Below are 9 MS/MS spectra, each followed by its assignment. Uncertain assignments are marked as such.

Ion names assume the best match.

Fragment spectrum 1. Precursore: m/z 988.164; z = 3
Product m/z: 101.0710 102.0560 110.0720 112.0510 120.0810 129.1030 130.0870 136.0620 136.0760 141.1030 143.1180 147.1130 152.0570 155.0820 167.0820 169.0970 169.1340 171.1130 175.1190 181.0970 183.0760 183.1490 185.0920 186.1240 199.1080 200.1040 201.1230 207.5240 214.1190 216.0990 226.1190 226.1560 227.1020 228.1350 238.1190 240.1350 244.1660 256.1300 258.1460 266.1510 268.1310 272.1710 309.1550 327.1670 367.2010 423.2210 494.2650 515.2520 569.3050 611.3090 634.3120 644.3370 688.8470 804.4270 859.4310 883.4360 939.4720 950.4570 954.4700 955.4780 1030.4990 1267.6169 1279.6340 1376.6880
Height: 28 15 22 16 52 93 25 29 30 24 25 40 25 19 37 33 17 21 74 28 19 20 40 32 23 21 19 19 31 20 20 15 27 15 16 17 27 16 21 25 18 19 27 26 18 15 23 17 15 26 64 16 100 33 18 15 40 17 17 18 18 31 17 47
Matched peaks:
688.85 y13²⁺
129.10 y1-H2O
120.08 imm. F
1376.69 y13
147.11 y1
804.43 y8
136.08 imm. Y
101.07 imm. Q
309.16 int. PTQ-H2O
327.17 int. PTQ
266.15 int. APP
130.09 y1-NH3
494.27 y4
258.15 y2-H2O
1030.50 b9
367.20 int. TAPP
1279.63 y12
228.14 int. GVA
423.22 y3
102.06 imm. E
Leading candidate: KTPS(+79.97)PLPTQPSVTTAPPSYQGPGVAFEK
Reliability: low, 60%
Runners-up: KT(+79.97)PSPLPTQPSVTTAPPSYQGPGVAFEK - very low, 15%; KTPSPLPT(+79.97)QPSVTTAPPSYQGPGVAFEK - very low, 10%
Localization is not certain.
From protein: Glycogenin (gnn, V5ILS6)
Observed mass: 2961.470 Da

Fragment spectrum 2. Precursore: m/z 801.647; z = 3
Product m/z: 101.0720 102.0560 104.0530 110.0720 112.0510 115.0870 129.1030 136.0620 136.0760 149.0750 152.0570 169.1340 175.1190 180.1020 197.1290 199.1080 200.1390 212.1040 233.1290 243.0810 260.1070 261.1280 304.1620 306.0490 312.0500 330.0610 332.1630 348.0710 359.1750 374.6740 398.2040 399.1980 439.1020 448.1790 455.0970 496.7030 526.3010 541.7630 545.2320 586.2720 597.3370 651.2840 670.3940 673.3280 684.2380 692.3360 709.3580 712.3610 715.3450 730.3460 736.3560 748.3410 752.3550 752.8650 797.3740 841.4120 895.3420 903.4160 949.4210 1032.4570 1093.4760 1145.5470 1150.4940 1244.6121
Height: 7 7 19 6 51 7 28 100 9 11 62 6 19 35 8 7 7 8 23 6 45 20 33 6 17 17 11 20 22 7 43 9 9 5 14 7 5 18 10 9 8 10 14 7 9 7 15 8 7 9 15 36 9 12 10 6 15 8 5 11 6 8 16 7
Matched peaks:
748.34 y7
175.12 y1
104.05 imm. M
1150.49 y12
895.34 b8-H3PO4
651.28 y6
136.08 imm. Y
684.24 b12²⁺
496.70 b9-H3PO4²⁺
374.67 y7²⁺
1093.48 y11
949.42 y9
448.18 b8-H3PO4²⁺
Leading candidate: GYRS(+79.97)AS(+79.97)PNPYGGSSNPGSMNSR
Reliability: low, 50%
Runners-up: GY(+79.97)RSAS(+79.97)PNPYGGSSNPGSMNSR - very low, 35%; GY(+79.97)RS(+79.97)ASPNPYGGSSNPGSMNSR - very low, 5%
Localization is not certain.
From protein: SH3 domain-containing protein (NCU10905, A7UWG5)
Observed mass: 2401.919 Da

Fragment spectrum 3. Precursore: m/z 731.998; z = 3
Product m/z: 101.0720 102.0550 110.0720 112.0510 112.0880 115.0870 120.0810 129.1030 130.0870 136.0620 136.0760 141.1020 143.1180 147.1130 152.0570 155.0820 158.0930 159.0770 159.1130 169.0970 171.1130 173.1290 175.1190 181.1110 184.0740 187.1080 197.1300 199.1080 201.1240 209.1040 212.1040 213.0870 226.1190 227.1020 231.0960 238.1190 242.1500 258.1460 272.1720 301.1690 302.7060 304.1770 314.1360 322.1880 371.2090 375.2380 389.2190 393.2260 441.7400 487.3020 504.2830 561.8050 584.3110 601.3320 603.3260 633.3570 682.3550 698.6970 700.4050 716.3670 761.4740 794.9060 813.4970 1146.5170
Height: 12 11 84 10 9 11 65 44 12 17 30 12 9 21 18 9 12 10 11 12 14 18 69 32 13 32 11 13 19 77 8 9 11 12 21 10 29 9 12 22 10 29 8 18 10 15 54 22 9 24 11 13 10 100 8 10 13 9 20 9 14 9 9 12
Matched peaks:
110.07 imm. H
209.10 b2
175.12 y1
181.11 a2
304.18 b3-H2O
487.30 y4
393.23 b4
322.19 b3
561.81 y10-H3PO4²⁺
158.09 y1-NH3
112.09 imm. R-NH3
Leading candidate: HALAPMATT(+79.97)PDRPTS(+79.97)PSKR
Reliability: low, 60%
Runners-up: HALAPMAT(+79.97)TPDRPTS(+79.97)PSKR - very low, 10%; HALAPMATT(+79.97)PDRPT(+79.97)SPSKR - very low, 10%
Localization is not certain.
Observed mass: 2192.972 Da

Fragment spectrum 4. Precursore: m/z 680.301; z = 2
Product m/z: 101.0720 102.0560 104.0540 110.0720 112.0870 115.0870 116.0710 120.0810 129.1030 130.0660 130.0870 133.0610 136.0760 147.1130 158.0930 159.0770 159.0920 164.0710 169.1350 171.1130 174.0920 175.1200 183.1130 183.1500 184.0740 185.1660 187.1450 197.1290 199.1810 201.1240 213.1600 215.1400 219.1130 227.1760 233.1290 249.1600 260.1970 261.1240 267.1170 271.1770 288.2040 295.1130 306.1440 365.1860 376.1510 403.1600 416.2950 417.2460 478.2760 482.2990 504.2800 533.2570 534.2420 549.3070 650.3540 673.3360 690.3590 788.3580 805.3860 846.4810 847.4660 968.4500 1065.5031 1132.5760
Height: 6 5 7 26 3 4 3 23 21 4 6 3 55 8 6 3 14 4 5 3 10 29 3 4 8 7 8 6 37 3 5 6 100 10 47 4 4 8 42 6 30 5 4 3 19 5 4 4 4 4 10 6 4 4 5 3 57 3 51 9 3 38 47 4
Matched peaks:
690.36 y5
136.08 imm. Y
805.39 y6
1065.50 y8
233.13 int. PY-CO
267.12 a2
968.45 y7
288.20 y2
175.12 y1
376.15 int. PYD
159.09 imm. W
504.28 y4
261.12 int. PY
104.05 imm. M
533.26 y8²⁺
158.09 y1-NH3
271.18 y2-NH3
102.06 imm. E
403.16 int. WSE
295.11 b2
417.25 y3
112.09 imm. R-NH3
788.36 y6-NH3
673.34 y5-NH3
Leading candidate: YMPYDWSELR
Reliability: high, 90%
Modifications: none
Monoisotopic mass: 1358.5965 Da
From protein: Beta-apo-4'-carotenal oxygenase (ylo-1, Q1K615)
Observed mass: 1358.587 Da

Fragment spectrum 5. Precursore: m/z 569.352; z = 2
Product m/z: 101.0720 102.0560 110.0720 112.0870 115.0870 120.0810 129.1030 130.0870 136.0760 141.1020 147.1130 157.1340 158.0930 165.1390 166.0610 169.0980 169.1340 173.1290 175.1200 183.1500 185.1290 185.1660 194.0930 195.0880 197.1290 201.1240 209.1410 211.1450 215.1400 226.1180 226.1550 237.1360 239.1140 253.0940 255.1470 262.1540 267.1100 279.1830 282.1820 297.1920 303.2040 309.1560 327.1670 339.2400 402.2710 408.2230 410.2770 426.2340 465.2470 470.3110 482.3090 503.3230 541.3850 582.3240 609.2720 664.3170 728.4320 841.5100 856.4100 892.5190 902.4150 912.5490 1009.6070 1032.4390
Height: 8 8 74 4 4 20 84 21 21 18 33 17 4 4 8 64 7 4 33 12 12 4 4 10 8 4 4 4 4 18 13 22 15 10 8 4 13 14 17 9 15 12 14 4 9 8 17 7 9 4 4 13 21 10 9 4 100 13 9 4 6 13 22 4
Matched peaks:
728.43 y7
129.10 y1-H2O
147.11 y1
1009.61 y10
130.09 y1-NH3
410.28 b4
282.18 int. PAI
303.20 y3
279.18 b3-H2O
327.17 int. PQT
226.16 b2
503.32 y5
912.55 y9
841.51 y8
309.16 int. PQT-H2O
582.32 int. PQTVGV
402.27 y4
297.19 b3
101.07 imm. Q
426.23 int. PQTV
892.52 b9
Leading candidate: KPAIPQTVGVK
Reliability: very high, 99%
Modifications: none
Monoisotopic mass: 1136.6917 Da
From protein: ATP-dependent permease MDL2 (NCU04117, F5HH04)
Observed mass: 1136.689 Da

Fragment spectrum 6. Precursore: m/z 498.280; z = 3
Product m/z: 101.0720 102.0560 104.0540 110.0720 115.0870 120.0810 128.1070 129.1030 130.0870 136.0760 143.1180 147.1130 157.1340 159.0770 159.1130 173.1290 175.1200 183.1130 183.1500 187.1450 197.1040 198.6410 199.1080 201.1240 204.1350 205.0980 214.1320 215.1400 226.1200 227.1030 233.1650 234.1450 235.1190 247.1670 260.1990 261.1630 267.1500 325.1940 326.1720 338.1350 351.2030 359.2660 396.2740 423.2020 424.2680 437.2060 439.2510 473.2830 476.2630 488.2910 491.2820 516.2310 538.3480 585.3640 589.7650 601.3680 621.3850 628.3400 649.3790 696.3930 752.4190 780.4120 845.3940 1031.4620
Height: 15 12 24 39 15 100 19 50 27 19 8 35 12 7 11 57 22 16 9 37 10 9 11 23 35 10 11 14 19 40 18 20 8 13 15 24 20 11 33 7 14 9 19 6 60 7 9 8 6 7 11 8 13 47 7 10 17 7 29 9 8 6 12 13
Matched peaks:
424.27 b4
129.10 y1-H2O
585.36 y5
147.11 y1
326.17 int. PEV
649.38 b6
130.09 y1-NH3
104.05 imm. M
261.16 b5²⁺
396.27 a4
621.39 a6
101.07 imm. Q
260.20 y2
102.06 imm. E
214.13 b2
325.19 b6²⁺
197.10 b2-NH3
696.39 y6-NH3
359.27 y3
780.41 b7
Leading candidate: GRPLPQMQPEVLK
Reliability: very high, 99%
Modifications: none
Monoisotopic mass: 1491.8232 Da
From protein: Alpha-aminoadipate reductase (lys-3, Q1K933)
Observed mass: 1491.818 Da

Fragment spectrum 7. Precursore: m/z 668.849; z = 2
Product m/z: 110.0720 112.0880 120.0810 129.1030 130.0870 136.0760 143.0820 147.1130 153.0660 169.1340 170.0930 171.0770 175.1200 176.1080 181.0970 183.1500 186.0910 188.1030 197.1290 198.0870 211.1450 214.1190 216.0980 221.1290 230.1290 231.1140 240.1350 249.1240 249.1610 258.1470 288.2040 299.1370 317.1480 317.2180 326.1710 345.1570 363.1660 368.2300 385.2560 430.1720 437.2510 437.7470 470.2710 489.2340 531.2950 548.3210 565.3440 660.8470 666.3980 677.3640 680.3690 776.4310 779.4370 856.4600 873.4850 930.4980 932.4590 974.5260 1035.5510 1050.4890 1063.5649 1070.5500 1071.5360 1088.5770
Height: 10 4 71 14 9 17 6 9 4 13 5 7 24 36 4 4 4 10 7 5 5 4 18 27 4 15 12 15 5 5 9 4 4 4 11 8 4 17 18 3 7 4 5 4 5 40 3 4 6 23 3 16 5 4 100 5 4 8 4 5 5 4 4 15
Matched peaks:
873.49 y7
120.08 imm. F
548.32 y4
221.13 a2
175.12 y1
677.36 y5
216.10 int. TN
385.26 y3
368.23 y3-NH3
136.08 imm. Y
776.43 y6
249.12 b2
231.11 b2-H2O
1088.58 y9
169.13 int. PV-CO
326.17 int. PVE
188.10 int. TN-CO
288.20 y2
345.16 b3-H2O
974.53 y8
437.25 y7²⁺
197.13 int. PV
198.09 int. TN-H2O
211.15 int. PL
531.30 y4-NH3
489.23 int. PVEY
856.46 y7-NH3
183.15 int. PL-CO
299.14 int. TNT-H2O
317.15 int. TNT
112.09 imm. R-NH3
363.17 b3
Leading candidate: FTNTPVEYPLR
Reliability: very high, 99%
Modifications: none
Monoisotopic mass: 1335.6823 Da
From protein: Uncharacterized protein (NCU00798, Q7SFT3)
Observed mass: 1335.683 Da

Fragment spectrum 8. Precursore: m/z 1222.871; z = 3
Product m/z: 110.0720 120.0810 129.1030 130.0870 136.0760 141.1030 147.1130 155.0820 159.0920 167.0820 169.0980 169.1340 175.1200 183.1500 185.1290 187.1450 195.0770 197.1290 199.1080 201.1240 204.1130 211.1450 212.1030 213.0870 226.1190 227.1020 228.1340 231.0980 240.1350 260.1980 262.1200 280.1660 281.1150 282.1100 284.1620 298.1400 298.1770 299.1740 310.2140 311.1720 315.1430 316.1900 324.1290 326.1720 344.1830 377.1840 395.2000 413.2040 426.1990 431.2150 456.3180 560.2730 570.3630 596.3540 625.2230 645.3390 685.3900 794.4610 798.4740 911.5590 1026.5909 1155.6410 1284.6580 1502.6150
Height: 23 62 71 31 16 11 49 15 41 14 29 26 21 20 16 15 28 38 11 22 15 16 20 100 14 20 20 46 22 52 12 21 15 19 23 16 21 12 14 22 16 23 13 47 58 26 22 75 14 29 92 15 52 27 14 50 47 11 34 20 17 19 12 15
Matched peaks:
213.09 b2-H2O
456.32 y4
413.20 b4-H2O
129.10 y1-H2O
120.08 imm. F
344.18 b3
570.36 y5
260.20 y2
147.11 y1
326.17 b3-H2O
685.39 y6
231.10 b2
159.09 imm. W
197.13 int. PV
798.47 y7
130.09 y1-NH3
431.22 b4
169.13 int. PV-CO
110.07 imm. H
316.19 a3
311.17 int. NPV
201.12 int. LS
911.56 y8
183.15 int. LP-CO
212.10 int. NP
1026.59 y9
211.15 int. LP
1502.62 b13
560.27 b5-H2O
310.21 int. PVL
426.20 int. DNPV
324.13 int. DAH
262.12 int. FN
Leading candidate: (+42.01)-STLSFNWDDAHADLPS(+79.97)DSEATEEDLLDNPVLK
Reliability: very low, 35%
Runners-up: (+42.01)-STLSFNWDDAHADLPSDS(+79.97)EATEEDLLDNPVLK - very low, 30%; (+42.01)-STLSFNWDDAHADLPSDSEAT(+79.97)EEDLLDNPVLK - very low, 20%
Localization is not certain.
From protein: Zn(2)-C6 fungal-type domain-containing protein (NCU08652, Q7S8Q1)
Observed mass: 3665.591 Da

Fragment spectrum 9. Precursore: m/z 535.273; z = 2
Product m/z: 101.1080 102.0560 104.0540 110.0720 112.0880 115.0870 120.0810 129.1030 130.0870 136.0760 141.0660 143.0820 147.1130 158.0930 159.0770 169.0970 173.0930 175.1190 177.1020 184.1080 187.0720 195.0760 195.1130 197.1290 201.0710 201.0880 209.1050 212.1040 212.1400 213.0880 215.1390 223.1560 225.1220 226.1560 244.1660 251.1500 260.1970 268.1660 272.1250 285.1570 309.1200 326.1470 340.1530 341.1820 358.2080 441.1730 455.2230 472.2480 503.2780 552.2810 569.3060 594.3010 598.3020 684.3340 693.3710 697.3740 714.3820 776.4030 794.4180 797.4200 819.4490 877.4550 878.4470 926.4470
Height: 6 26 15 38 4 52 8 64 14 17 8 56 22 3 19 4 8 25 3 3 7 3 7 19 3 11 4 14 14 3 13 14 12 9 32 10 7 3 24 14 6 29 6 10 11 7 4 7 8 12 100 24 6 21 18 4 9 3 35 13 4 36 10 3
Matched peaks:
569.31 y5
129.10 y1-H2O
143.08 b2
115.09 a2
244.17 y2
326.15 int. PNN
102.06 imm. E
272.13 b3
147.11 y1
684.33 y6
130.09 y1-NH3
285.16 y5²⁺
797.42 y7
552.28 y5-NH3
358.21 y3
341.18 y3-NH3
226.16 y2-H2O
472.25 y4
441.17 int. DPNN
101.11 imm. K
455.22 y4-NH3
Leading candidate: AAELDPNNPK picked at isotope +1
Reliability: high, 90%
Modifications: none
Monoisotopic mass: 1067.5247 Da
Observed mass: 1068.531 Da (M+1 peak)

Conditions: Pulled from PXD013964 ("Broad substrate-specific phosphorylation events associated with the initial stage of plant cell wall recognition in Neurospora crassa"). The material is from Neurospora crassa. The study asks how Neurospora crassa changes protein phosphorylation in the first minutes after sensing plant cell wall-related sugars. Sucrose-grown wild-type mycelium was starved briefly, then shifted for 2 min to D-galacturonic acid plus L-rhamnose, D-glucose, D-xylose, cellobiose or glucomannodextrins, or kept for 1 h without carbon, with 4 biological replicates. Global proteome and IMAC-enriched phosphoproteome were measured label-free. The peptides result from digestion with trypsin. The instrument in this experiment was Q Exactive.